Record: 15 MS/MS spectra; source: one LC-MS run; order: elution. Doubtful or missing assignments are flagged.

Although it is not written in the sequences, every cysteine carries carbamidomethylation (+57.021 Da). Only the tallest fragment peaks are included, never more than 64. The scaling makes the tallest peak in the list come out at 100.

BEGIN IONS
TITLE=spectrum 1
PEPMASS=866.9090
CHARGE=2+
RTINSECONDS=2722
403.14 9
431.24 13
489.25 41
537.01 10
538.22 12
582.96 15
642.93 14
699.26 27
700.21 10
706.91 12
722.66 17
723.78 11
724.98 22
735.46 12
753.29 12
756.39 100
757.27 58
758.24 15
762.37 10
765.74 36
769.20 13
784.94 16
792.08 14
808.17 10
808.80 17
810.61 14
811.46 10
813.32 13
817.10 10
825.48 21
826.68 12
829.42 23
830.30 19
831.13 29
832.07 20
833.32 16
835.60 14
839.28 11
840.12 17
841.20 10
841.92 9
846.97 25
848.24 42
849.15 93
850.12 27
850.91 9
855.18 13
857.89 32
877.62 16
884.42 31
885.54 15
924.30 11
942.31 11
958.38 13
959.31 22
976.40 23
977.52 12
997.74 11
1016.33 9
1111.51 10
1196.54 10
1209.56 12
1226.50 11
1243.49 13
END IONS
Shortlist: {"DSSGNCNLQGPIGGSIR at M+1": "high"}
Modifications: only the fixed ones
Monoisotopic mass: 1730.8006 Da
Bond coverage: 7 of 16
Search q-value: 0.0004
Neutral mass: 1731.803 Da (M+1 peak)
Annotation:
489.25	y5
699.26	y7 +PI
756.39	y8 +G
884.42	y9 +Q
1111.51	y11 +NL
765.74	y15++
808.80	y16++ +S
848.24	b8
976.40	b9 +Q
1243.49	b12 +GPI
958.38	b9-H2O
959.31	b9-NH3
1016.33	b10-NH3
1226.50	b12-NH3
857.89	precursor-H2O++
700.21	y7 isotope
757.27	y8 isotope
885.54	y9 isotope
977.52	b9 isotope

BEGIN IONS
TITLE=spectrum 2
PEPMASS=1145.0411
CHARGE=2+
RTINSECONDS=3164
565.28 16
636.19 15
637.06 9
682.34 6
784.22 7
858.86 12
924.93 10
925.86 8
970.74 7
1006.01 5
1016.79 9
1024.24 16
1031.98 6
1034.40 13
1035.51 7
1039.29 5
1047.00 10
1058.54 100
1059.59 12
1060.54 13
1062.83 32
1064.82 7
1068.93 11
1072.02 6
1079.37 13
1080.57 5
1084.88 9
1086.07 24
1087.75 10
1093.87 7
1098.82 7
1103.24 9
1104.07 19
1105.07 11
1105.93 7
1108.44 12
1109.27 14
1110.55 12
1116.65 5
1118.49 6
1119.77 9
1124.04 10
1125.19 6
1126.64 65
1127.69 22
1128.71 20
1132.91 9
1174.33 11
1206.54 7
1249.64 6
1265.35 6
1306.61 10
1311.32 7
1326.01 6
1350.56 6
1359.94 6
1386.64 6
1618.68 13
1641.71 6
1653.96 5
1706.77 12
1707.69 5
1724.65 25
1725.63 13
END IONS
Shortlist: {"GFQTTLYQGN(deam)GGGANSVAPGYTK": "low", "GFQTTLYQGNGGGAN(deam)SVAPGYTK": "very low"}
The fragments leave the site open.
Neutral mass: 2288.068 Da
Annotation, assuming the first:
565.28	y5
636.19	y6 +A
1350.56	y15
1641.71	y17 +YQ
1116.65	y22++
1724.65	b18
1265.35	b13-NH3
1706.77	b18-H2O
1725.63	b18 isotope

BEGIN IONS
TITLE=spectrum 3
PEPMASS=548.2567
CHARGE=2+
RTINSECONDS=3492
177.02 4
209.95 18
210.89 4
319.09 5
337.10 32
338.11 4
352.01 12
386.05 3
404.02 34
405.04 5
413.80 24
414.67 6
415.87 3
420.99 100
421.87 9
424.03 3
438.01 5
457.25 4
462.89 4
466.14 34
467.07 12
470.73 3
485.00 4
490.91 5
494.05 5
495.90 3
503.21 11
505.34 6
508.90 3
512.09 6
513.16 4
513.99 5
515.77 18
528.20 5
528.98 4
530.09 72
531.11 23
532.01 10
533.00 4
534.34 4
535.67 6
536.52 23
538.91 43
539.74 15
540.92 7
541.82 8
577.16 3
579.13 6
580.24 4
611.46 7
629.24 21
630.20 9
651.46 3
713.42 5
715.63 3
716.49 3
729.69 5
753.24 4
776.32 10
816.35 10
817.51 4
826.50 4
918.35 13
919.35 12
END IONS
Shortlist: {"ADSELLM(ox)AASA at M+1": "medium"}
Neutral mass: 1094.499 Da (M+1 peak)
Annotation:
177.02	y2 +SA
319.09	y4 +AA
466.14	y5 +M(ox)
579.13	y6 +L
629.24	b6
776.32	b7 +M(ox)
918.35	b9 +AA
538.91	precursor-H2O++
467.07	y5 isotope
630.20	b6 isotope

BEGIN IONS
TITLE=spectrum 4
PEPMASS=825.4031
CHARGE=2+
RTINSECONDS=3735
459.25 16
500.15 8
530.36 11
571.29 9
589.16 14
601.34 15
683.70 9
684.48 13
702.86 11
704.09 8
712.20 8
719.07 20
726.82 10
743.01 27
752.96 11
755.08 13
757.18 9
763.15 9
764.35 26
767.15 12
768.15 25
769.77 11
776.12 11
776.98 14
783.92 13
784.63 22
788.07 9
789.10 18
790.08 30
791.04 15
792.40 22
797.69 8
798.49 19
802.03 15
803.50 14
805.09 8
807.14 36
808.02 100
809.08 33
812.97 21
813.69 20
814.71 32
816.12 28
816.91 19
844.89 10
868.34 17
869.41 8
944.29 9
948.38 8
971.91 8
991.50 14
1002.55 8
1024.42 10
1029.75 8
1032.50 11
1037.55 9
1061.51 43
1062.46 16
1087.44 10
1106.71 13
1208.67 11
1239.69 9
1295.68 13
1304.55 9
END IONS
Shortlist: {"EIDDADNLYAAIQAK": "fairly high"}
Modifications: none
Monoisotopic mass: 1648.7944 Da
Precursor error: -1.7 ppm
Bond coverage: 7 of 14
Neutral mass: 1648.792 Da
Annotation:
459.25	y4
530.36	y5 +A
601.34	y6 +A
764.35	y7 +Y
991.50	y9 +NL
1106.71	y10 +D
1304.55	b12
868.34	b8-H2O
869.41	b8-H2O isotope

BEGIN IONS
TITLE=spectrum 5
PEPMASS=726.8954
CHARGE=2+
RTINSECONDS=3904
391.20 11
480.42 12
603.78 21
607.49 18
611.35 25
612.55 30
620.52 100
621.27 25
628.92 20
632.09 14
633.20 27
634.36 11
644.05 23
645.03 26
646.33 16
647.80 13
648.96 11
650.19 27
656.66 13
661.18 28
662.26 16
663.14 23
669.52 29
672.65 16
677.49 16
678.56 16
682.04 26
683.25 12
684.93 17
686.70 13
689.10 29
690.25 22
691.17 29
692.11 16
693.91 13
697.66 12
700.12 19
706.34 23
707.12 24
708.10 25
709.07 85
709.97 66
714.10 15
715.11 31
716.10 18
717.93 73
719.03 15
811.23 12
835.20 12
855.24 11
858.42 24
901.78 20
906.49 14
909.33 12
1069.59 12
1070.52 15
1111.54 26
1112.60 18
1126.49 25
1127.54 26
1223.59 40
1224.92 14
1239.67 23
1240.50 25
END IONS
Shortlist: {"IVIGYDEGTIMIK at M+1": "high"}
Modifications: none
Monoisotopic mass: 1450.7742 Da
Bond coverage: 5 of 12
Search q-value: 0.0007
Neutral mass: 1451.776 Da (M+1 peak)
Annotation:
391.20	y3 +MIK
906.49	y8
1069.59	y9 +Y
1126.49	y10 +G
1239.67	y11 +I
620.52	y11++

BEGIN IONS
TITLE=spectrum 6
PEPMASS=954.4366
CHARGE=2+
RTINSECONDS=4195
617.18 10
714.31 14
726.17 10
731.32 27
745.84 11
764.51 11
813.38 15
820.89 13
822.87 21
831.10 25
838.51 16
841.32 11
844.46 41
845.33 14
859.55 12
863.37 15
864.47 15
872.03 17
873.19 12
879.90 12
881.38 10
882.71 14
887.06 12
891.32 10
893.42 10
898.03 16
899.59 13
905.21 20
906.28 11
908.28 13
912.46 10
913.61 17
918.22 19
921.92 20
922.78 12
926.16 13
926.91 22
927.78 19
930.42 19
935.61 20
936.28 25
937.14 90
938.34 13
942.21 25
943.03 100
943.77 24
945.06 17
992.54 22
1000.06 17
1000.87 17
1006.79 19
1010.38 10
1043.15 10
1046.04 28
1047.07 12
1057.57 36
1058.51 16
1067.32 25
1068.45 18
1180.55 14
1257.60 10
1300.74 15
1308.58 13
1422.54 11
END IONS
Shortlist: {"WLDANQLGEVDEFEDK": "medium"}
Neutral mass: 1906.859 Da
Annotation:
881.38	y7
1010.38	y8 +E
1067.32	y9 +G
1180.55	y10 +L
1308.58	y11 +Q
1422.54	y12 +N
841.32	b7
863.37	y7-H2O
813.38	a7
1068.45	y9 isotope

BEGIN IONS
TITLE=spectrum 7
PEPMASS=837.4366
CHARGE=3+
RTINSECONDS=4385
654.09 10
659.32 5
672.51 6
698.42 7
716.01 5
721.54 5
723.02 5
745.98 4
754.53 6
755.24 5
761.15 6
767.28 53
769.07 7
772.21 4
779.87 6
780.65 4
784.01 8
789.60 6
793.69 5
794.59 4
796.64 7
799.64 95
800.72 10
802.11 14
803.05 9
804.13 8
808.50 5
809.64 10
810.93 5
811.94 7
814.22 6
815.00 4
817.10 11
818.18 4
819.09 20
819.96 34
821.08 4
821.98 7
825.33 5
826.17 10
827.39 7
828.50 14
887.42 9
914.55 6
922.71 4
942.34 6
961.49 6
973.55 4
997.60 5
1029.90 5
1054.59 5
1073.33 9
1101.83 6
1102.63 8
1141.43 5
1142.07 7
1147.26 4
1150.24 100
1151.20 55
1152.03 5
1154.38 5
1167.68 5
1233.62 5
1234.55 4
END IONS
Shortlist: {"LPPGPSGAPIVGNWLQVGDDLNHR at M+1": "low"}
Neutral mass: 2509.288 Da (M+1 peak)
Annotation:
654.09	y5
826.17	y7 +GD
1073.33	y20++
1150.24	y22++ +PG
767.28	y22+++
799.64	y23+++ +P
887.42	b10
784.01	b16-H2O++

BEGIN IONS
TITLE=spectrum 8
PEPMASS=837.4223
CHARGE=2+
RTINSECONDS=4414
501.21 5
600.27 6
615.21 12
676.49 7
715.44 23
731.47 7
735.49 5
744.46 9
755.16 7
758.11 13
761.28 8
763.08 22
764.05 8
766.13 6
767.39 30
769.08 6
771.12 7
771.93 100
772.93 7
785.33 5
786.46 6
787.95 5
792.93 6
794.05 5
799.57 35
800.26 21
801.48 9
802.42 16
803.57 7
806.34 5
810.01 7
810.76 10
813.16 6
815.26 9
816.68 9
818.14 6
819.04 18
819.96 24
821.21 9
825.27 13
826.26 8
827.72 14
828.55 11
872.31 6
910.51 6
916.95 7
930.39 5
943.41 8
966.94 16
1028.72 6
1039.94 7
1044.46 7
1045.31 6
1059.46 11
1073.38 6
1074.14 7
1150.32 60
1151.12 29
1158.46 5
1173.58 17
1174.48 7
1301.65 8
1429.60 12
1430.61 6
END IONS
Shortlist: {"EAPAFVEQATEQQIL": "fairly high"}
Modifications: none
Monoisotopic mass: 1672.8308 Da
Precursor error: -0.5 ppm
Bond coverage: 9 of 14
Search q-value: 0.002
Neutral mass: 1672.830 Da
Annotation:
501.21	y4
731.47	y6 +TE
802.42	y7 +A
930.39	y8 +Q
1059.46	y9 +E
1158.46	y10 +V
615.21	b6
744.46	b7 +E
872.31	b8 +Q
943.41	b9 +A
1044.46	b10 +T
1173.58	b11 +E
1301.65	b12 +Q
1429.60	b13 +Q
785.33	y7-NH3
803.57	y7 isotope
1174.48	b11 isotope
1430.61	b13 isotope

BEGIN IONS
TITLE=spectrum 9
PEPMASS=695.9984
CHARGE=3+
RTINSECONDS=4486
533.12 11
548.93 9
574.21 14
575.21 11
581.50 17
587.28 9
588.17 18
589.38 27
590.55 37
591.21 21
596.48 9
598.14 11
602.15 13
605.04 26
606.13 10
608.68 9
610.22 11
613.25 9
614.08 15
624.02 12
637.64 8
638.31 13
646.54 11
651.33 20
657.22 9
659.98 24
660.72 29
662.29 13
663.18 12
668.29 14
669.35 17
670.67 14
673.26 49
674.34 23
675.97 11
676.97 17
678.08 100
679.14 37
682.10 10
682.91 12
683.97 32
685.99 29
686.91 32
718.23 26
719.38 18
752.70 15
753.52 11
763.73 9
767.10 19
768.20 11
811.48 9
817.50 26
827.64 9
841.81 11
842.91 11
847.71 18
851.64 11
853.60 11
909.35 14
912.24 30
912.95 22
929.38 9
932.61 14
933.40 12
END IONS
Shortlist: {"DFEECNILRPFMGDTIK at M+1": "very low"}
Neutral mass: 2084.973 Da (M+1 peak)
Annotation:
811.48	y7
847.71	y14++
912.24	y15++ +E
533.12	y9++ or y5
589.38	b9++ or y10++

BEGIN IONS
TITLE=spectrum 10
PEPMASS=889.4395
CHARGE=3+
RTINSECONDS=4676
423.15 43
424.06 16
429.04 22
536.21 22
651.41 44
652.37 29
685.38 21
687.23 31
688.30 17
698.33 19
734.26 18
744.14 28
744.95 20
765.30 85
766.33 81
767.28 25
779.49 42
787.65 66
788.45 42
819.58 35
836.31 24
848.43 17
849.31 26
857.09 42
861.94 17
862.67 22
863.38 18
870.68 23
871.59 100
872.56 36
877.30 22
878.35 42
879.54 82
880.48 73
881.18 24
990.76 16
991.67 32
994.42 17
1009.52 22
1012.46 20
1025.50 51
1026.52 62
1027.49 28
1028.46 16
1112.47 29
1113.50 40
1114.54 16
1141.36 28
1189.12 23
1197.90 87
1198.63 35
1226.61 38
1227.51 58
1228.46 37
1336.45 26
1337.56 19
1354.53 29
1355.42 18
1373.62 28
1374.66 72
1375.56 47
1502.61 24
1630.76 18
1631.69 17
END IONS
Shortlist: {"DHPGMIQVFLGQSGGLDVEGNELPR at M+1": "fairly high"}
Modifications: none
Monoisotopic mass: 2664.2966 Da
Bond coverage: 9 of 24
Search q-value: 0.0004
Neutral mass: 2665.297 Da (M+1 peak)
Annotation:
685.38	y6
1198.63	y11
651.41	b6
779.49	b7 +Q
878.35	b8 +V
1025.50	b9 +F
734.26	b14++
819.58	b16++ +GL
877.30	b17++ +D
1197.90	b23++
1141.36	b22++ or y10

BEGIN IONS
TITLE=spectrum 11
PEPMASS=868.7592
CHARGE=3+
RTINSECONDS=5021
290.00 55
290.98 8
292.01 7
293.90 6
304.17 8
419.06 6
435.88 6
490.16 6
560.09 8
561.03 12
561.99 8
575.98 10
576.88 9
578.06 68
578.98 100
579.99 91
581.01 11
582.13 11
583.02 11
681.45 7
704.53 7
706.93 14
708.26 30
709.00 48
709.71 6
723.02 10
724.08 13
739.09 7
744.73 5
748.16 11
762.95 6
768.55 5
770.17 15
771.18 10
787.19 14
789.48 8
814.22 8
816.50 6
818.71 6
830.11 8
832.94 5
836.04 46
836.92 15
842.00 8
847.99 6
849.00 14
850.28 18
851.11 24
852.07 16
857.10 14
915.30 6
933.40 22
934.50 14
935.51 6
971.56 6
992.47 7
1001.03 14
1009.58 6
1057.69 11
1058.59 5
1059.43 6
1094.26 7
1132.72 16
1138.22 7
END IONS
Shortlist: {"LLACQPSYPPPAQAFDMLIADER at M+1": "medium"}
Neutral mass: 2603.256 Da (M+1 peak)
Annotation:
304.17	y2 +ER
419.06	y3 +D
490.16	y4 +A
787.19	y14++
836.04	y15++ +P
1009.58	y18++ +PSY
933.40	b8
748.16	b14++
1057.69	b19++
934.50	b8 isotope

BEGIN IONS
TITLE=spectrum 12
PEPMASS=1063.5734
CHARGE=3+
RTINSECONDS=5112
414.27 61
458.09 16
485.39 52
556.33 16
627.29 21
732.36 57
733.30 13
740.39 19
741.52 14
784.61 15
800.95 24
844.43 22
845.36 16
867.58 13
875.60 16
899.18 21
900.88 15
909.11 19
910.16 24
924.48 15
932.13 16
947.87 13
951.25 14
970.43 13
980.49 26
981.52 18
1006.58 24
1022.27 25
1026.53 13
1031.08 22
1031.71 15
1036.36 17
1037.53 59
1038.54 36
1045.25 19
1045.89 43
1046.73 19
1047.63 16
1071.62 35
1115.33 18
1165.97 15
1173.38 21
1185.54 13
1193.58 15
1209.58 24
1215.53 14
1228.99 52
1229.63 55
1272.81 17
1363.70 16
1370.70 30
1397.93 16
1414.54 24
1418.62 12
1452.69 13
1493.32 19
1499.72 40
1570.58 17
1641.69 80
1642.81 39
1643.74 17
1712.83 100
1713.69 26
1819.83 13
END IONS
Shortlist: {"IVLAASGVDHNELVSIAEPLLSDIPTATGTGK": "fairly high"}
Modifications: none
Monoisotopic mass: 3187.6976 Da
Precursor error: +0.2 ppm
Bond coverage: 9 of 31
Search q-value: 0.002
Neutral mass: 3187.698 Da
Annotation:
732.36	y8
1370.70	y14
1499.72	y15 +E
1418.62	b14
910.16	b18++
1071.62	b21++ +PLL
1115.33	b22++ +S
1229.63	b24++ +DI
1363.70	b27++ +PTA
1414.54	b28++ +T
1493.32	b30++ +GT
800.95	b16-H2O++
733.30	y8 isotope

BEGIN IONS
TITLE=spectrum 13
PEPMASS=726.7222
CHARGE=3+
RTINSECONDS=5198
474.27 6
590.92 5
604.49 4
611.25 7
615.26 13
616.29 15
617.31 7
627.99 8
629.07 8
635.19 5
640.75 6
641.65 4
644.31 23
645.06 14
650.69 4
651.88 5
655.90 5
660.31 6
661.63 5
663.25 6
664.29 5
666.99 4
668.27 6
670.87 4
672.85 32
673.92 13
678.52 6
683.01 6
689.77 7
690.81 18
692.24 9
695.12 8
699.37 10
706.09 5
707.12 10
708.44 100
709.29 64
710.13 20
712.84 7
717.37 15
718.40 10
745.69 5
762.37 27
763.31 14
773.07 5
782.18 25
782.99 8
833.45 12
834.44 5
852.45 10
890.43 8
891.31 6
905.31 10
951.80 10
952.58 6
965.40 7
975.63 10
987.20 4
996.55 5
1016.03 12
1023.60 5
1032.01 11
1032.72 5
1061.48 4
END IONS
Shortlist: {"RFGIESLLEADLAFPELEK at M+1": "high"}
Modifications: none
Monoisotopic mass: 2176.1416 Da
Bond coverage: 8 of 18
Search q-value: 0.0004
Neutral mass: 2177.145 Da (M+1 peak)
Annotation:
615.26	y5
762.37	y6 +F
833.45	y7 +A
1061.48	y9 +DL
852.45	y15++
474.27	b4
616.29	b11++
672.85	b12++ +L
708.44	b13++ +A
782.18	b14++ +F
951.80	b17++ +PEL
1016.03	b18++ +E
699.37	b13-H2O++
763.31	y6 isotope
834.44	y7 isotope

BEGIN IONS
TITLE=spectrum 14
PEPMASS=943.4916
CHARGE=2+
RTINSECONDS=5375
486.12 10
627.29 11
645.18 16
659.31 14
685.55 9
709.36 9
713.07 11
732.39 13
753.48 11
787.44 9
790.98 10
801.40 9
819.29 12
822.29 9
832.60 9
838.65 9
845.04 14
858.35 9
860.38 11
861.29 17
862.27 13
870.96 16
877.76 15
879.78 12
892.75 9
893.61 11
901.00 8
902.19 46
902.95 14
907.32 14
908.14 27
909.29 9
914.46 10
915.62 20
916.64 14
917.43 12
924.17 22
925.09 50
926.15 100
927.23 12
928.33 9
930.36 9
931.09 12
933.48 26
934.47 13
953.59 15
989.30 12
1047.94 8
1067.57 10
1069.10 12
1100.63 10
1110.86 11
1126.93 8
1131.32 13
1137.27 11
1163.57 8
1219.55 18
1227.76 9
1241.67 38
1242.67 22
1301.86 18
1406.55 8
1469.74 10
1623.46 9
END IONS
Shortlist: {"SEISEVSSNPQGLLLEAL": "medium"}
Neutral mass: 1884.969 Da
Annotation:
953.59	y9
1067.57	y10 +N
1241.67	y12 +SS
1469.74	y14 +EV
732.39	b7
819.29	b8 +S
933.48	b9 +N
627.29	b6-H2O
801.40	b8-H2O
1242.67	y12 isotope

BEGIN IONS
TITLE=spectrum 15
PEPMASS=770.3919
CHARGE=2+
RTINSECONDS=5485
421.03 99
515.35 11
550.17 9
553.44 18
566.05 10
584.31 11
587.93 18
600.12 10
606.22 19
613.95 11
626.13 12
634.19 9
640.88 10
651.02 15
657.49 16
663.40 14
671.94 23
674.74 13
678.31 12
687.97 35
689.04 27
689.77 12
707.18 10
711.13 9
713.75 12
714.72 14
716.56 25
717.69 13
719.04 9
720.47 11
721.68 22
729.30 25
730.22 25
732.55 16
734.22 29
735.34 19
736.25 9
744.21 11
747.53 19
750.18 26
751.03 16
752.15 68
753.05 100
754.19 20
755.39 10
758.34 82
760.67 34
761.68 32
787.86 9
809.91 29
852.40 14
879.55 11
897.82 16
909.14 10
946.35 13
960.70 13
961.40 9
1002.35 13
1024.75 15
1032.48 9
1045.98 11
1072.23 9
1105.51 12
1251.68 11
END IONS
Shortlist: no peptide assigned
Neutral mass: 1538.769 Da

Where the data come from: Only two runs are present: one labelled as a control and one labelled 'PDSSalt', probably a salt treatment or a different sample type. The protease used was trypsin. Ions fragmented via CID. MS2 resolution: low (0.5 m/z tolerance).